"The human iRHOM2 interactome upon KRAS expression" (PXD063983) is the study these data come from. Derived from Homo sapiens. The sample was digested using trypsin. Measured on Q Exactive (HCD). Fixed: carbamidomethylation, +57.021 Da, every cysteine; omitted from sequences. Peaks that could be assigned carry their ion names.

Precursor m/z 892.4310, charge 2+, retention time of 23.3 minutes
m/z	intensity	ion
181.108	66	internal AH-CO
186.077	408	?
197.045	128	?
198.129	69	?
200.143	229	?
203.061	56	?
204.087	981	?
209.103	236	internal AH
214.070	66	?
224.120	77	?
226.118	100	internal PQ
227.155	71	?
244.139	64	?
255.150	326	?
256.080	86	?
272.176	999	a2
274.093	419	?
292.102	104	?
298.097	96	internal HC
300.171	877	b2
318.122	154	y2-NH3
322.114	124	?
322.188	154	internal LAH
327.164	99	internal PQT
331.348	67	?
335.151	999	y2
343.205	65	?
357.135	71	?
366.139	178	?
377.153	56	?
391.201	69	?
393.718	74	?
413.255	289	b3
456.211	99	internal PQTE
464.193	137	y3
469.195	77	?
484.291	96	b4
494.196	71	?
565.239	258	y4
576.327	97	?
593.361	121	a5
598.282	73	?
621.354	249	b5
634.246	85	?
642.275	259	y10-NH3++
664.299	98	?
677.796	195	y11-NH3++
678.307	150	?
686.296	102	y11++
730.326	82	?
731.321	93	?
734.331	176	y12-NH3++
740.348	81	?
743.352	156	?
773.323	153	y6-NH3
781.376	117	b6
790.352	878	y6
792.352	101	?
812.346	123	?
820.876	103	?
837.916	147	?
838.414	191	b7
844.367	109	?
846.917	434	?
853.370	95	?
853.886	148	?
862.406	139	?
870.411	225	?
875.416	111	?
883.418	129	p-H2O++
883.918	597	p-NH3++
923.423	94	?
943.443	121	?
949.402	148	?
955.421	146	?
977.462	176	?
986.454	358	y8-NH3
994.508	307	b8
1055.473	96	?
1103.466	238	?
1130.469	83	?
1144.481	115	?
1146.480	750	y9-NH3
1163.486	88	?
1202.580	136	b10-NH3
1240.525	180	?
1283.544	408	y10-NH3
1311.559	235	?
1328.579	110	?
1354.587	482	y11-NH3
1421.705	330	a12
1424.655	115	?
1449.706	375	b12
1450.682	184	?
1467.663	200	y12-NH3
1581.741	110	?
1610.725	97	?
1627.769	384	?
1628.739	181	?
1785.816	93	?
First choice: WLLAHCGRPQTECR
Confidence in the match: very high
Mods: only the fixed ones; Elemental formula: C75H118N26O21S2; Mass error: +3.8 ppm; Intensity explained: 54%; From protein: DNA-dependent protein kinase catalytic subunit (PRKDC, P78527); Observed mass: 1782.847 Da; Residues whose order the peaks leave open: W1-L2, P9-Q10, C13-R14